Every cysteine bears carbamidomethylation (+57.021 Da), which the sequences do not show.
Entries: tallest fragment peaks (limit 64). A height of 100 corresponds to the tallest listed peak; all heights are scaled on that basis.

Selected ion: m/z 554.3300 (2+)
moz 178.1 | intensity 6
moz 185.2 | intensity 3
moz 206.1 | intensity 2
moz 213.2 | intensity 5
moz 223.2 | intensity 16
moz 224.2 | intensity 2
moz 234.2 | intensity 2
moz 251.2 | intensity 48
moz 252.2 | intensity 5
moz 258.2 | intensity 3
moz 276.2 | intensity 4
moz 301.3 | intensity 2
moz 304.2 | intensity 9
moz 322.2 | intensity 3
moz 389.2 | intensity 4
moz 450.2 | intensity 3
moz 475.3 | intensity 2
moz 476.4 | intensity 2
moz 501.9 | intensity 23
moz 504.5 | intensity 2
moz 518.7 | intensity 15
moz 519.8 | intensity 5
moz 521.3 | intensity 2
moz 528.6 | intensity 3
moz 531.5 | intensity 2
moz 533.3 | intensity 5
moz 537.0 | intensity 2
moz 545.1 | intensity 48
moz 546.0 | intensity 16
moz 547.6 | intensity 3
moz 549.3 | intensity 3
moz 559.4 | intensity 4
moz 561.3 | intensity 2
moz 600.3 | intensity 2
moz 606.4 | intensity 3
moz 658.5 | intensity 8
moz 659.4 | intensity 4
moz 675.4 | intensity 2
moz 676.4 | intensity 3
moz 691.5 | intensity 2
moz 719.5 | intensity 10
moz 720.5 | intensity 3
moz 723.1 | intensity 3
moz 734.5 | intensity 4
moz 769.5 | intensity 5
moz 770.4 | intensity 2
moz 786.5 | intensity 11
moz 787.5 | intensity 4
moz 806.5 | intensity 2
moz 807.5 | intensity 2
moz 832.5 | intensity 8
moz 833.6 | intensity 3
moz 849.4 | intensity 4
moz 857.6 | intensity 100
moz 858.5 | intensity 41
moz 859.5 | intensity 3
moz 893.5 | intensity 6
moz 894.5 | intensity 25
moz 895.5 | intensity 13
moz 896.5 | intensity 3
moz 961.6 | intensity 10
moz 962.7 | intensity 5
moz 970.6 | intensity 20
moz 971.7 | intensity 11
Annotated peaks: 223.2 [a2], 251.2 [b2], 258.2 [y2-H2O], 276.2 [y2], 304.2 [b3-H2O], 322.2 [b3], 389.2 [y3], 450.2 [b4], 545.1 [parent-H2O 2+], 549.3 [b5], 559.4 [y5], 606.4 [b6], 658.5 [y6], 659.4 [y6 iso1], 719.5 [b7], 720.5 [b7 iso1], 769.5 [y7-NH3], 770.4 [y7-NH3 iso1], 786.5 [y7], 787.5 [y7 iso1], 832.5 [b8], 833.6 [b8 iso1], 857.6 [y8], 858.5 [y8 iso1], 961.6 [b9], 962.7 [b9 iso1], 970.6 [y9], 971.7 [y9 iso1]
Candidate sequences: {"HLAQVGLLEK": "secure"}
Modifications: none
Precursor mass error: +0.6 ppm
Share of listed intensity explained: 68%
Bond coverage: 9 of 9
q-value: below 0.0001
Measured neutral mass: 1106.645 Da
Order not shown by the fragments: none

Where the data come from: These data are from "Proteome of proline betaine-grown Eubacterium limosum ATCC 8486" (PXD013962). The specimen is from Eubacterium limosum. Anaerobic cultures harvested at OD600 0.45; cryogrinding, RIPA and urea/thiourea lysis, TCA precipitation, trypsin digestion; 2D LC (high-pH C18, 8 fractions, then low-pH C18) on Orbitrap Fusion with CID/ETD ion-trap MS2. The peptides result from digestion with trypsin. The peptides were measured on Orbitrap Fusion. Fragments were measured at unit resolution, so match them within 0.5 m/z.